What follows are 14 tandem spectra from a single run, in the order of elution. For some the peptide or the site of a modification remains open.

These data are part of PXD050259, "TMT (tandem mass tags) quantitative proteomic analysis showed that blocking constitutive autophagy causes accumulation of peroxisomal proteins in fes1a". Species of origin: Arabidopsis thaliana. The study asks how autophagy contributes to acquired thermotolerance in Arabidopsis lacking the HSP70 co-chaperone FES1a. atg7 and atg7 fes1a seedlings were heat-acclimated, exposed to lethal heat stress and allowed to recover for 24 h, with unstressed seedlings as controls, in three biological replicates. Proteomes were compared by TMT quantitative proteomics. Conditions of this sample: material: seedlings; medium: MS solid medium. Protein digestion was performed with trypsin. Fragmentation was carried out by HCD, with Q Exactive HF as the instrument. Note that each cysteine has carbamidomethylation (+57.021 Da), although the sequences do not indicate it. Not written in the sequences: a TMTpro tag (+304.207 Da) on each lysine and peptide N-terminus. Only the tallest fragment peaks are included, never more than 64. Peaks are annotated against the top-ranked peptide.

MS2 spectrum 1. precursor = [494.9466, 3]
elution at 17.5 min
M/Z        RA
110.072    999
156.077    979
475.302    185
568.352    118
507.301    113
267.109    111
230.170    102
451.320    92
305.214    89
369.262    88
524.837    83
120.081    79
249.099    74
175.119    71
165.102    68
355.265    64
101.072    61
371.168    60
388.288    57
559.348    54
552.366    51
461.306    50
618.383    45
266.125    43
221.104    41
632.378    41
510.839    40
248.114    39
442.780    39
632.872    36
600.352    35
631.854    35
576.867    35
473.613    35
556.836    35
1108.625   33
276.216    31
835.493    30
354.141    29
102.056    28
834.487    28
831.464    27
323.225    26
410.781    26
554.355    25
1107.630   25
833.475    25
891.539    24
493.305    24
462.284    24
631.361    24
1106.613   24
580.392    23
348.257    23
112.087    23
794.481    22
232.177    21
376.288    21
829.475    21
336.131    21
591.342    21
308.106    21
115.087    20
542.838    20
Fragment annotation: {"y1": 156.077, "y3": 371.168, "b1²⁺": 369.262, "b2²⁺": 442.780, "b3²⁺": 507.301, "b4²⁺": 556.836, "b5²⁺": 600.352, "y2-H2O": 266.125, "y2-NH3": 267.109, "y3-NH3": 354.141, "b5-H2O²⁺": 591.342, "prec-CH4SO³⁺": 473.613, "imm Q": 101.072, "imm E": 102.056, "imm H": 110.072, "whole tag": 305.214}
Sequence: KM(+15.99)EVSQH [0.99]
Share of listed intensity explained: 57%; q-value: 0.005; Specificity: one end was not made by the enzyme

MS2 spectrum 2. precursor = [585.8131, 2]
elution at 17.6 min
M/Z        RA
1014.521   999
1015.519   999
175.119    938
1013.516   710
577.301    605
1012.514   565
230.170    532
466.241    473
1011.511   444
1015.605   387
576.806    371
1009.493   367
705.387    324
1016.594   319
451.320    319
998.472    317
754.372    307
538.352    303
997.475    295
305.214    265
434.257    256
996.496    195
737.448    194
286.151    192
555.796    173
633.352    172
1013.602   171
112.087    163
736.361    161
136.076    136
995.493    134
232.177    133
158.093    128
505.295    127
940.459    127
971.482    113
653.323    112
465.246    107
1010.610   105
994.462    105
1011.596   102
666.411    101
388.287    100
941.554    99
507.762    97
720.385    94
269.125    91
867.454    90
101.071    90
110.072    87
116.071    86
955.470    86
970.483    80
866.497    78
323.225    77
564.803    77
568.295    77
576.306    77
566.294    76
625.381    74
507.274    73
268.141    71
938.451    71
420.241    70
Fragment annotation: {"y1": 175.119, "y6": 705.387, "b1": 465.246, "b2": 566.294, "b3": 653.323, "b4": 754.372, "b5": 867.454, "y1-NH3": 158.093, "y2-NH3": 286.151, "b4-H2O": 736.361, "prec-H2O²⁺": 576.306, "prec-NH3²⁺": 576.806, "imm Q": 101.071, "imm R-NH3": 112.087, "whole tag": 305.214}
Sequence: CTSTIQR at M+1 [0.85] or CTSTIQ(+0.98)R [0.05]
Share of listed intensity explained: 23%; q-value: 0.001

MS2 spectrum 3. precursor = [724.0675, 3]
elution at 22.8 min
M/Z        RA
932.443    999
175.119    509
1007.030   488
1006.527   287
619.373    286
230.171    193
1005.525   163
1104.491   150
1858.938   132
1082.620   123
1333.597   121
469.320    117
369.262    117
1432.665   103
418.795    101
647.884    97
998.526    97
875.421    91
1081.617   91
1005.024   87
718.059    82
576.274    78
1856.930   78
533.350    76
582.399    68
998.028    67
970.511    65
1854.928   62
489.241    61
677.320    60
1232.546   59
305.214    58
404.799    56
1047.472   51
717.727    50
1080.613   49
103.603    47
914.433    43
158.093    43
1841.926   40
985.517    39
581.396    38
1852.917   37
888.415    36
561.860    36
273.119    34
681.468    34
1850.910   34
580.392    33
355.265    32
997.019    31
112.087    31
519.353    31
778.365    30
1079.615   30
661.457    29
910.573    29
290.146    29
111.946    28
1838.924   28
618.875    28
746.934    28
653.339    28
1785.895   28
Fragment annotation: {"y1": 175.119, "y2": 290.146, "y5": 489.241, "y6": 576.274, "y7": 677.320, "y8": 778.365, "y9": 875.421, "y10": 932.443, "y11": 1047.472, "y12": 1104.491, "y13": 1232.546, "y14": 1333.597, "y15": 1432.665, "b1²⁺": 369.262, "b2²⁺": 418.795, "b3²⁺": 469.320, "b4²⁺": 533.350, "b5²⁺": 561.860, "b6²⁺": 619.373, "b7²⁺": 647.884, "b9²⁺": 746.934, "b15²⁺": 998.028, "y1-NH3": 158.093, "y2-NH3": 273.119, "y10-H2O": 914.433, "prec-H2O³⁺": 717.727, "prec-NH3³⁺": 718.059, "imm R-NH3": 112.087, "whole tag": 305.214, "b15²⁺ iso1": 998.526}
Sequence: KVTQGDGPTTSGAADR at M+1 [0.99]
Share of listed intensity explained: 59%; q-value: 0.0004

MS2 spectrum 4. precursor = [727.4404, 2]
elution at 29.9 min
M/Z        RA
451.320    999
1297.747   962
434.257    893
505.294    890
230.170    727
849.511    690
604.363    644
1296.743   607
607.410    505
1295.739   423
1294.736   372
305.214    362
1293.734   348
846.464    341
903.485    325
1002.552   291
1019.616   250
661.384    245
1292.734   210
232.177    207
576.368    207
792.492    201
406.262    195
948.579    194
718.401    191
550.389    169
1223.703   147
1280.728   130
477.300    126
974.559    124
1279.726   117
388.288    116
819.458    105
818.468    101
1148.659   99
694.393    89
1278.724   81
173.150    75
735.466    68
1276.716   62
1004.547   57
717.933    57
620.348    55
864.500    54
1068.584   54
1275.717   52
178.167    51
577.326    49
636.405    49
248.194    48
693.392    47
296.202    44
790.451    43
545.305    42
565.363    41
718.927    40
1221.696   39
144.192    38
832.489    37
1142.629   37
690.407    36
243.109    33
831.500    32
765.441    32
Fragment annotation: {"y1": 451.320, "y2": 550.389, "y3": 607.410, "y4": 735.466, "y5": 792.492, "y6": 849.511, "y7": 948.579, "y8": 1019.616, "b1": 434.257, "b2": 505.294, "b3": 604.363, "b4": 661.384, "b5": 718.401, "b6": 846.464, "b7": 903.485, "b8": 1002.552, "y6-NH3": 832.489, "a1": 406.262, "a2": 477.300, "a3": 576.368, "a5": 690.407, "a6": 818.468, "a8": 974.559, "prec-H2O²⁺": 717.933, "internal GGQ": 243.109, "whole tag": 305.214}
Sequence: EAVGGQGVK at M+1 [0.99]
Share of listed intensity explained: 59%; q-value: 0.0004

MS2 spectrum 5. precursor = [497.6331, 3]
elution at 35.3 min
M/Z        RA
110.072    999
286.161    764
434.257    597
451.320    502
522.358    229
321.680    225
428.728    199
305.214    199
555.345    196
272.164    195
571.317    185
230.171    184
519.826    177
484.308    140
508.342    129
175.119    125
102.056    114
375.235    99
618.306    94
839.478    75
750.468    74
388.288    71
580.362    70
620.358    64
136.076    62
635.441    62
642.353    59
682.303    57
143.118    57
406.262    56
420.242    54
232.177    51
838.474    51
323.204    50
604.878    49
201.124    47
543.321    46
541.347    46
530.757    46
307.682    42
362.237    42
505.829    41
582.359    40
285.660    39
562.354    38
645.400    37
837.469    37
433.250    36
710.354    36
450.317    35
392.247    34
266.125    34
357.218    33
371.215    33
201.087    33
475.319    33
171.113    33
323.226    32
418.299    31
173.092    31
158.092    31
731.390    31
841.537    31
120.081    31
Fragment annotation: {"y1": 451.320, "y2": 522.358, "y3": 635.441, "y4": 750.468, "b1": 434.257, "b2": 571.317, "b2²⁺": 286.161, "b3": 642.353, "b3²⁺": 321.680, "b4²⁺": 371.215, "b5²⁺": 428.728, "a1": 406.262, "a2": 543.321, "internal AV-CO": 143.118, "internal AV": 171.113, "imm E": 102.056, "imm H": 110.072, "whole tag": 305.214}
Sequence: EHAVDLAK [0.99]
Share of listed intensity explained: 60%; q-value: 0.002; Specificity: one end was not made by the enzyme

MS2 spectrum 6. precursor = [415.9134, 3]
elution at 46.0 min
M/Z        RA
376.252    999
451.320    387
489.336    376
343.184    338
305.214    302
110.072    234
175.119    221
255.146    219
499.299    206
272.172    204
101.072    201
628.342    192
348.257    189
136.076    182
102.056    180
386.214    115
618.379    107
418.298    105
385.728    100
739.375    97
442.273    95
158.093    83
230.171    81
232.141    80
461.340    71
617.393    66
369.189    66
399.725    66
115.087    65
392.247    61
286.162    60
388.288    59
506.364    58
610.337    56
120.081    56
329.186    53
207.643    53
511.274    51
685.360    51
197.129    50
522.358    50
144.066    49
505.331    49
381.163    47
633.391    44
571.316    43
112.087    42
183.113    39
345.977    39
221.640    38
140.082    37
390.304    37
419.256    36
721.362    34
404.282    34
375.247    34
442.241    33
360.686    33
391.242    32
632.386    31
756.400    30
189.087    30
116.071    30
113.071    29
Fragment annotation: {"y1": 175.119, "y2": 272.172, "y3": 386.214, "y4": 499.299, "y5": 628.342, "y6": 756.400, "b1": 376.252, "b2": 489.336, "b3": 617.393, "y1-NH3": 158.093, "y2-NH3": 255.146, "y3-NH3": 369.189, "y5-H2O": 610.337, "y6-NH3": 739.375, "a1": 348.257, "a2": 461.340, "imm Q": 101.072, "imm E": 102.056, "imm R-NH3": 112.087, "whole tag": 305.214}
Sequence: ALQELNPR at M+1 [0.99]
Share of listed intensity explained: 55%; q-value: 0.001

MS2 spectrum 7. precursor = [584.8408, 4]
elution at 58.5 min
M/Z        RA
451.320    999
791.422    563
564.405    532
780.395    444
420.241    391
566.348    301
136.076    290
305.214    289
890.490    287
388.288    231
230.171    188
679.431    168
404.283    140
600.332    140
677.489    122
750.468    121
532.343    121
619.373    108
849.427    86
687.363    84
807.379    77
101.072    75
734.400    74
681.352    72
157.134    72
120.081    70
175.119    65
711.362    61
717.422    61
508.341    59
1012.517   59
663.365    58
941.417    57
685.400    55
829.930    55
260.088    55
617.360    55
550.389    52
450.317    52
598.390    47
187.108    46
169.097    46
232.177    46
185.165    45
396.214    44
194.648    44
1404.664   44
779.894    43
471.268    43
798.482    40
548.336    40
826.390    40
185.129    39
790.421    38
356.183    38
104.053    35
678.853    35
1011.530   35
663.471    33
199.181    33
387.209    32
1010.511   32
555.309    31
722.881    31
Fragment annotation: {"y1": 451.320, "y2": 564.405, "y3": 677.489, "b1": 420.241, "b3": 711.362, "b4": 826.390, "b5": 941.417, "b6²⁺": 687.363, "b7²⁺": 722.881, "b8²⁺": 780.395, "b9²⁺": 829.930, "b6-NH3²⁺": 678.853, "a2": 555.309, "internal DK": 548.336, "internal DKA": 619.373, "internal DDK": 663.365, "internal DDKA": 734.400, "internal QDDK": 791.422, "imm Q": 101.072, "imm Y": 136.076, "whole tag": 305.214}
Sequence: DYQDDKADVILK at M+1 [0.99]
Share of listed intensity explained: 56%; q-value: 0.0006

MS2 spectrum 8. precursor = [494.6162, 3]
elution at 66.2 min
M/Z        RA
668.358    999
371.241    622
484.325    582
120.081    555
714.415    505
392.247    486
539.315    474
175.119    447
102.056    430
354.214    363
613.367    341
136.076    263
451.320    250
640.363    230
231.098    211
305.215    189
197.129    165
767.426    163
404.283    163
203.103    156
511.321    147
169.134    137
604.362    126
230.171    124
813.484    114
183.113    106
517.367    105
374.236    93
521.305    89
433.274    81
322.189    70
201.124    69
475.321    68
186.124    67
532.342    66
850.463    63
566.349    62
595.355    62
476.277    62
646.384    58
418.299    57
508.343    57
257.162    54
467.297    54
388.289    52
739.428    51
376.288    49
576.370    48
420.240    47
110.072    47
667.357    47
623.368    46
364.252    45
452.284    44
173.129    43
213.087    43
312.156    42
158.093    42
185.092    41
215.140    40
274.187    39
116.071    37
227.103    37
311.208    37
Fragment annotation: {"y1": 175.119, "y2": 274.187, "y3": 371.241, "y3²⁺": 186.124, "y4": 484.325, "y5": 613.367, "y6": 714.415, "y7": 813.484, "b1": 392.247, "b2": 539.315, "b3": 668.358, "b4": 767.426, "y1-NH3": 158.093, "y2-NH3": 257.162, "y3-NH3": 354.214, "y4-NH3": 467.297, "y5-H2O": 595.355, "b2-H2O": 521.305, "b5-H2O": 850.463, "a1": 364.252, "a2": 511.321, "a3": 640.363, "a4": 739.428, "internal PV-CO": 169.134, "internal VT-CO": 173.129, "internal VT-H2O": 183.113, "internal PV": 197.129, "internal VT": 201.124, "internal TE-CO": 203.103, "internal TE-H2O": 213.087, "internal TE": 231.098, "imm E": 102.056, "imm F": 120.081, "whole tag": 305.215}
Sequence: SFEVTELPVR at M+1 [0.99]
Share of listed intensity explained: 78%; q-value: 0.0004

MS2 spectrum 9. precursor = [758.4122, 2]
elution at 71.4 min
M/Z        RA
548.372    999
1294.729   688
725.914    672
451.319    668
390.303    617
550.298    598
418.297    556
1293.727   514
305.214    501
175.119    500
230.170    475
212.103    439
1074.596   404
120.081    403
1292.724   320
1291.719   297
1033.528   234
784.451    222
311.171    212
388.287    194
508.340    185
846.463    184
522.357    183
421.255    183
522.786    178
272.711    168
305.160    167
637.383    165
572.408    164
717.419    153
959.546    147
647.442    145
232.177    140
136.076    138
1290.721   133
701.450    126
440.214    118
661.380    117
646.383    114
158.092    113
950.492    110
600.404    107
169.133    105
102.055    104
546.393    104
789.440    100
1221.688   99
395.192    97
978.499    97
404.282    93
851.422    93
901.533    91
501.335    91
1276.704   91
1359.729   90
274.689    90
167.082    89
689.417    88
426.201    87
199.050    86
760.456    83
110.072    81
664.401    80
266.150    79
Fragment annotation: {"y1": 175.119, "y3": 421.255, "y4": 550.298, "y7": 851.422, "y8": 950.492, "b1": 418.297, "b3": 664.401, "y1-NH3": 158.092, "y2-NH3": 305.160, "y9-CH4SO": 1033.528, "b2-CH4SO": 501.335, "b3-CH4SO": 600.404, "b6-CH4SO": 901.533, "b9-CH4SO": 1276.704, "a1": 390.303, "prec-CH4SO²⁺": 725.914, "imm E": 102.055, "imm F": 120.081, "whole tag": 305.214}
Sequence: IM(+15.99)VVSDEVFR at M+1 [0.99]
Share of listed intensity explained: 36%; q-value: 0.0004

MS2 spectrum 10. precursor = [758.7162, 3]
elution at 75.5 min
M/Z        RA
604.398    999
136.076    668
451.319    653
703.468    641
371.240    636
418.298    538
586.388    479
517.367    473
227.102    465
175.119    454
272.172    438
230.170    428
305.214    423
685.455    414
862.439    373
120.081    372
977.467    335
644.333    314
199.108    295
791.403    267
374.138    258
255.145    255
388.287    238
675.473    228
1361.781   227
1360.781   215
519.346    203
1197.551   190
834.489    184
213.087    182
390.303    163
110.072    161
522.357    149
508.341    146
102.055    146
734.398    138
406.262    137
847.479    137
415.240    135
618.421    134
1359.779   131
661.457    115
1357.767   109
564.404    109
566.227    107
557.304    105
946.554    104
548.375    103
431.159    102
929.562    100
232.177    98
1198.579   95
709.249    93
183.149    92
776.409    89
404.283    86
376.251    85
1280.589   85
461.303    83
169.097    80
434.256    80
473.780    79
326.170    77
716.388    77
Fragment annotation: {"y1": 175.119, "y2": 272.172, "y3": 371.240, "y5": 557.304, "y6": 644.333, "y7": 791.403, "y8": 862.439, "y9": 977.467, "y11": 1197.551, "b1": 418.298, "b2": 517.367, "b3": 604.398, "b4": 703.468, "b6": 929.562, "y2-NH3": 255.145, "y12-CH4SO": 1280.589, "b3-H2O": 586.388, "b4-H2O": 685.455, "a1": 390.303, "a4": 675.473, "internal PE-CO": 199.108, "internal PE": 227.102, "internal VPE": 326.170, "internal PEM(+15.99)": 374.138, "internal PEM(+15.99)G": 431.159, "internal PEM(+15.99)GYD": 709.249, "imm E": 102.055, "imm F": 120.081, "imm Y": 136.076, "whole tag": 305.214}
Sequence: LVSVPEM(+15.99)GYDAFSADVPR at M+1 [0.99]
Share of listed intensity explained: 67%; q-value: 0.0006

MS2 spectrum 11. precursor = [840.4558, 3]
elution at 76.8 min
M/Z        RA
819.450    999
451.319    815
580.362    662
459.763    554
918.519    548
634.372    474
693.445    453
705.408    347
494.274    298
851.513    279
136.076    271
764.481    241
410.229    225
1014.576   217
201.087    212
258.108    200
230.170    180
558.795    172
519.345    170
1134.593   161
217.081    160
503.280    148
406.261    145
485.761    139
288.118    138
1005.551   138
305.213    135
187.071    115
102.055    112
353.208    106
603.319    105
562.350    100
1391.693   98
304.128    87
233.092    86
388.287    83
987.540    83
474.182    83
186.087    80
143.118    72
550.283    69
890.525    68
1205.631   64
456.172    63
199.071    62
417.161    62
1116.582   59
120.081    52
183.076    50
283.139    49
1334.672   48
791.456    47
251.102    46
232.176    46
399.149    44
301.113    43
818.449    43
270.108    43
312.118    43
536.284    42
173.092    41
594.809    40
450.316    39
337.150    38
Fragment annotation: {"y1": 451.319, "y2": 580.362, "y3": 693.445, "y4": 764.481, "y5": 851.513, "y6": 1014.576, "b1": 406.261, "b2": 519.345, "b3": 634.372, "b4": 705.408, "b5": 819.450, "b6": 918.519, "b7": 1005.551, "b8": 1134.593, "b9": 1205.631, "b10": 1334.672, "b11": 1391.693, "y2-H2O": 562.350, "b7-H2O": 987.540, "b8-H2O": 1116.582, "a5": 791.456, "a6": 890.525, "internal EA-CO": 173.092, "internal EA-H2O": 183.076, "internal AN": 186.087, "internal DA": 187.071, "internal SE-H2O": 199.071, "internal EA": 201.087, "internal SE": 217.081, "internal YS-H2O": 233.092, "internal YS": 251.102, "internal AEG": 258.108, "internal SEA-H2O": 270.108, "internal SEA": 288.118, "internal DAN": 301.113, "internal SEAE": 417.161, "imm E": 102.055, "imm Y": 136.076, "whole tag": 305.213}
Sequence: TIDANVSEAEGIYSALEK at M+1 [0.99]
Share of listed intensity explained: 74%; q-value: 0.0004

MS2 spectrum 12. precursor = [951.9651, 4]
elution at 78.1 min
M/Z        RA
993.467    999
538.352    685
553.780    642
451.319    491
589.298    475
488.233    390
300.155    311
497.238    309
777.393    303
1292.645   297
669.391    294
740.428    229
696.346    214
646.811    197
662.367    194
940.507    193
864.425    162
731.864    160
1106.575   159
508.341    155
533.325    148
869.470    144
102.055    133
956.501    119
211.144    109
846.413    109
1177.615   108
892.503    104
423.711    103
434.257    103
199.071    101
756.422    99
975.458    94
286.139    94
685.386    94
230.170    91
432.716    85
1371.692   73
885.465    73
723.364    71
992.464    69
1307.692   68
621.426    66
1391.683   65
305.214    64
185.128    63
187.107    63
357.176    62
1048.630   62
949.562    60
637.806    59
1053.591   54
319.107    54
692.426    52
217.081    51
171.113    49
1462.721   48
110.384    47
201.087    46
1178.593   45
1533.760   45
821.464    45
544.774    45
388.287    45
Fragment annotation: {"y1": 451.319, "y2": 538.352, "y3": 669.391, "y4": 740.428, "y5": 869.470, "y6": 940.507, "y7": 1053.591, "y10": 1371.692, "b1": 434.257, "b2": 533.325, "b3": 662.367, "b4": 777.393, "b5": 864.425, "b6": 993.467, "b10": 1391.683, "b11": 1462.721, "b12": 1533.760, "y10-CH4SO": 1307.692, "b5-H2O": 846.413, "b6-H2O": 975.458, "internal VA": 171.113, "internal LA": 185.128, "internal VS": 187.107, "internal SE-H2O": 199.071, "internal AE": 201.087, "internal SE": 217.081, "internal ADV": 286.139, "internal LAD": 300.155, "internal GNM(+15.99)": 319.107, "internal ADVA": 357.176, "imm E": 102.055, "whole tag": 305.214}
Sequence: EVEDSELADVAAVSAGNNDEIGNM(+15.99)IAEAMSK at M+1 [0.45] or EVEDSELADVAAVSAGN(+0.98)NDEIGNM(+15.99)IAEAMSK [0.25] or EVEDSELADVAAVSAGNN(+0.98)DEIGNM(+15.99)IAEAMSK [0.25]

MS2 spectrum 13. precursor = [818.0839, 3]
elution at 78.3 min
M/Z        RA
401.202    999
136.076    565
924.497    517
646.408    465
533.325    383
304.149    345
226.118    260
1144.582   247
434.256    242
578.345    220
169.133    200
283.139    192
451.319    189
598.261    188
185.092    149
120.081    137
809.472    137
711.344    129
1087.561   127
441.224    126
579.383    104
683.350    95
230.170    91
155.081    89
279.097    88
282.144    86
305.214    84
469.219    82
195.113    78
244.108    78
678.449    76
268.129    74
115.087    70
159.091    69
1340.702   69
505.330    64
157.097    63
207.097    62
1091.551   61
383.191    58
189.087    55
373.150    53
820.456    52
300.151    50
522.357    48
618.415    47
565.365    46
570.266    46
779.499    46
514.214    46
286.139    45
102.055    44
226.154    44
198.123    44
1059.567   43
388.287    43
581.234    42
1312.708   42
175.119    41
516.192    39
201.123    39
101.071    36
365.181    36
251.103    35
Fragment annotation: {"y2": 207.097, "y3": 304.149, "y4": 401.202, "b1": 434.256, "b2": 533.325, "b3": 646.408, "b4": 809.472, "b5": 924.497, "b6": 1087.561, "b7": 1144.582, "b9": 1340.702, "y1-H2O": 102.055, "y2-H2O": 189.087, "y3-H2O": 286.139, "y4-H2O": 383.191, "a2": 505.330, "a3": 618.415, "a6": 1059.567, "a9": 1312.708, "internal GP": 155.081, "internal PS-CO": 157.097, "internal PS": 185.092, "internal PP": 195.113, "internal PQ-CO": 198.123, "internal PQ": 226.118, "internal GW": 244.108, "internal YD-CO": 251.103, "internal YD": 279.097, "internal PPS": 282.144, "internal PQG": 283.139, "internal GWE": 373.150, "internal PQGW": 469.219, "internal PQGWE": 598.261, "internal PQGWEL": 711.344, "imm Q": 101.071, "imm Y": 136.076, "imm W": 159.091, "whole tag": 305.214}
Sequence: EVIYDYGPVPQGWELPPST at M+1 [0.95] or EVIYDYGPVPQ(+0.98)GWELPPST [0.05]
Share of listed intensity explained: 76%; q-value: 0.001

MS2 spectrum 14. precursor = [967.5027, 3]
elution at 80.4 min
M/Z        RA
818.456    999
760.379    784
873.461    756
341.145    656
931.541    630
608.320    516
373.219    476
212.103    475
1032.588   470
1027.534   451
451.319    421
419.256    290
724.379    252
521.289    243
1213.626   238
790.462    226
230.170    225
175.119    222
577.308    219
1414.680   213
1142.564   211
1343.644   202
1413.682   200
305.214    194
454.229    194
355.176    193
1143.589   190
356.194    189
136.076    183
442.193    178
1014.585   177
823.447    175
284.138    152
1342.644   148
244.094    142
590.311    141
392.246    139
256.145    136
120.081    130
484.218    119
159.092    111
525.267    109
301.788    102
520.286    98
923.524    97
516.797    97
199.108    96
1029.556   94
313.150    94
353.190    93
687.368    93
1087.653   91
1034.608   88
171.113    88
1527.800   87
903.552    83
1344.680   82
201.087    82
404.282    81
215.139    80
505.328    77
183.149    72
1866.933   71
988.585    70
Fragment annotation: {"y1": 175.119, "y3": 373.219, "y4": 520.286, "y5": 577.308, "y6": 724.379, "y7": 823.447, "y9": 1027.534, "y10": 1142.564, "y12": 1342.644, "y13": 1413.682, "b1": 392.246, "b2": 521.289, "b3": 608.320, "b5": 818.456, "b6": 931.541, "b7": 1032.588, "y3-NH3": 356.194, "b3-H2O": 590.311, "b4-H2O": 687.368, "b7-H2O": 1014.585, "a5": 790.462, "a6": 903.552, "internal TP-CO": 171.113, "internal TP": 199.108, "internal AE": 201.087, "internal PN": 212.103, "internal IT": 215.139, "internal NE": 244.094, "internal TPN": 313.150, "internal PNE": 341.145, "internal TPNE": 442.193, "internal PNEL": 454.229, "internal PNELA": 525.267, "imm F": 120.081, "whole tag": 305.214, "y12 iso1": 1343.644, "y13 iso1": 1414.680}
Sequence: SESPIITPNELAEADGFVFGFPTR at M+2 [0.98]
Share of listed intensity explained: 65%; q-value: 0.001